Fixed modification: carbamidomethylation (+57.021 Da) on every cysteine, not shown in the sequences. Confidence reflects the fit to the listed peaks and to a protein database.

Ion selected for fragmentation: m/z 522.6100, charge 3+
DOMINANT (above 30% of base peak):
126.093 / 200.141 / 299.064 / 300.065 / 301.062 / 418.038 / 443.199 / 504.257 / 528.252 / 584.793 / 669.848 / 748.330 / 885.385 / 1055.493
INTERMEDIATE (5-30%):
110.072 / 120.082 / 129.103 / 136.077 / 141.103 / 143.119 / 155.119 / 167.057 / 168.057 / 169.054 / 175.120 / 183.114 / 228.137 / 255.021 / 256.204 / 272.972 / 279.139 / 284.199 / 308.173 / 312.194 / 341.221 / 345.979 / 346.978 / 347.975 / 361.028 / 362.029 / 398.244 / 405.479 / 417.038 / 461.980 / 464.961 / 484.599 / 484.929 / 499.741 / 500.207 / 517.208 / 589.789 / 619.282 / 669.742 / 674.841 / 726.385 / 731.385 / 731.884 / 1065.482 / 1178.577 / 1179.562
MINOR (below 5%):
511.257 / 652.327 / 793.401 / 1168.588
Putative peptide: NIK(+42.01)LGIHEDSQNR - very likely, 95%; (+42.01)-NIKLGIHEDSQNR - long shot, 5%
Positional isomers that this scan does not fully resolve.
Mods: acetylation on K3 | Molecular formula: C65H108N22O23 | Calculated monoisotopic mass: 1564.7958 Da | Matched intensity: 54% | Bonds covered: 10 of 12 | Organism: Homo sapiens | Observed mass: 1564.808 Da | Order not fixed by the main ion series: S10-N12
Matched peaks under the best match:
m/z 669.848: y11^2+
m/z 200.141: a2
m/z 584.793: y10^2+
m/z 748.330: y6
m/z 443.199: y7^2+
m/z 126.093: immonium K(ac)-17
m/z 885.385: y7
m/z 528.252: y9^2+
m/z 504.257: y4
m/z 1055.493: y9
m/z 619.282: y5
m/z 256.204: internal IK(+42.01)-28
m/z 110.072: immonium H
m/z 341.221: b6^2+
m/z 284.199: internal IK(+42.01)
m/z 398.244: b3
m/z 228.137: b2
m/z 175.120: y1
m/z 484.929: y12^3+ iso1
m/z 484.599: y12^3+
m/z 143.119: immonium K(ac)
m/z 726.385: y12^2+
m/z 499.741: y8^2+
m/z 308.173: internal GIH
m/z 1168.588: y10

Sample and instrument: Source species: Homo sapiens. Proteolytic enzyme: trypsin. The technique used to fragment the peptides was HCD.